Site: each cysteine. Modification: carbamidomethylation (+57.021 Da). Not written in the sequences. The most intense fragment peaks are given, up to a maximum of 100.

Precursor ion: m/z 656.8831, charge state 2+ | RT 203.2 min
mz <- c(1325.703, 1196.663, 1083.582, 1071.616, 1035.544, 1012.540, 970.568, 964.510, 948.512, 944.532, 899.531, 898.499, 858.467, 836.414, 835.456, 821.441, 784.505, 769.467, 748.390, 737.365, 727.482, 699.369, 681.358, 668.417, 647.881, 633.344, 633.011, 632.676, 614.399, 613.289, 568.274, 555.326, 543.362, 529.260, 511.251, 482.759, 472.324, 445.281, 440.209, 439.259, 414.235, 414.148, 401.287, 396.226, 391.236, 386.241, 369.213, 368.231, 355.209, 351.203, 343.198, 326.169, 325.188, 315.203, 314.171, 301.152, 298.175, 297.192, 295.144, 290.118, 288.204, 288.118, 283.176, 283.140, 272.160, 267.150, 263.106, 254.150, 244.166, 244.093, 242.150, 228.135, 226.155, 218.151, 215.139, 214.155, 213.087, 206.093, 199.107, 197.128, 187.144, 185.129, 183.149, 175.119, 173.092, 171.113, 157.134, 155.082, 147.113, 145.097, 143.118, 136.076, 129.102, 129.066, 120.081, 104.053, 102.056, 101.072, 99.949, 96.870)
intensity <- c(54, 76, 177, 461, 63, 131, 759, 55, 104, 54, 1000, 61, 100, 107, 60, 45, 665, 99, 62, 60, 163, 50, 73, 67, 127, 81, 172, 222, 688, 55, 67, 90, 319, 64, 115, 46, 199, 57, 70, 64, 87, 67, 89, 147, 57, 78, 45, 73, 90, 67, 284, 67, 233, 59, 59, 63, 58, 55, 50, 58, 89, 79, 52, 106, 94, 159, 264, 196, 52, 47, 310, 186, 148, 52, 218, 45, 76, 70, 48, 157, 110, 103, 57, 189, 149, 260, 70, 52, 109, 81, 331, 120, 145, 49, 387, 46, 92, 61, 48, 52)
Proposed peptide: AGLTADGLAAALLR
Estimated confidence: secure, 99%
Other contenders: none found
Elemental formula: C57H101N17O18
Calculated monoisotopic mass: 1311.7510 Da
Matched intensity: 57%
Cleavages seen: 12 of 13
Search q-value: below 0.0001
Observed mass: 1311.752 Da
Order not shown by the fragments: A1-G2
Peaks accounted for:
mz,ion
101.072,a2
129.066,b2
145.097,internal-TA-28
155.082,internal-TA-18
157.134,internal-LA-28
173.092,internal-TA
175.119,y1
185.129,internal-LA
187.144,internal-LT-28
197.128,internal-LT-18
214.155,a3
215.139,internal-LT
242.150,b3
244.093,internal-ADG
254.150,internal-GLT-18
272.160,internal-GLT
288.118,internal-TAD
288.204,y2
315.203,a4
325.188,b4-18
343.198,b4
386.241,a5
396.226,b5-18
401.287,y3
414.235,b5
472.324,y4
511.251,b6-18
529.260,b6
543.362,y5
568.274,b7-18
614.399,y6
647.881,precursor-18^2
681.358,b8-18
699.369,b8
727.482,y7
784.505,y8
899.531,y9
970.568,y10
1071.616,y11
Looks chimeric with: VAGMTLAELANETLSLHAK [z=3] - y1 147.113, b2 171.113, y2 218.151, b3 228.135, y3 355.209, y5 555.326, y8 898.499, y9 1012.540, y10 1083.582, y11 1196.663, y12 1325.703

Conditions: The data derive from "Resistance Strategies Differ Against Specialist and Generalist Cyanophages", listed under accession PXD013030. The sample: organism: Synechococcus; treatment: cyanophage infection. Digestion of the proteins employed trypsin. Spectra from Q Exactive, fragmentation method HCD.